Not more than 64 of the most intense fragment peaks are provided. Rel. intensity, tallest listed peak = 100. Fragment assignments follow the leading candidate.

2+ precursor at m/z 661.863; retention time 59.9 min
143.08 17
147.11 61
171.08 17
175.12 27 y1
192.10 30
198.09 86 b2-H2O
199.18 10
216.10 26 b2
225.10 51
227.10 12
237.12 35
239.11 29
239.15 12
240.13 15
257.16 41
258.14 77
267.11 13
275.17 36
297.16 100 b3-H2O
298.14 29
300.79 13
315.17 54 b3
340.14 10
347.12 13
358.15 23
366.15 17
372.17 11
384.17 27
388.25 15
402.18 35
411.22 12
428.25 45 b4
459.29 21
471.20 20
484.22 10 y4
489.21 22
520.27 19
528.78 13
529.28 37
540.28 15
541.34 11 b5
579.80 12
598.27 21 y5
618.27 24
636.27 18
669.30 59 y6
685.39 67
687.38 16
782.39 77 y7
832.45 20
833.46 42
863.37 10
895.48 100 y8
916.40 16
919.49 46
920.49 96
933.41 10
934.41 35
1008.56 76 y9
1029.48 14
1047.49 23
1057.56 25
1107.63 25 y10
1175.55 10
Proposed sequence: [+57.0215]-GTVIIIANHGDR
Conf.: 0.65
Alternatives: something else 0.35

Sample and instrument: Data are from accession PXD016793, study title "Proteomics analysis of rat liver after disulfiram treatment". Material from Rattus norvegicus was analysed. Sample conditions: strain: Sprague-Dawley; material: liver; treatment: disulfiram; dose: 100 mg/kg body weight; medium: standard diet; time: 12 weeks. Digestion enzyme: trypsin. Measured on Q Exactive (HCD).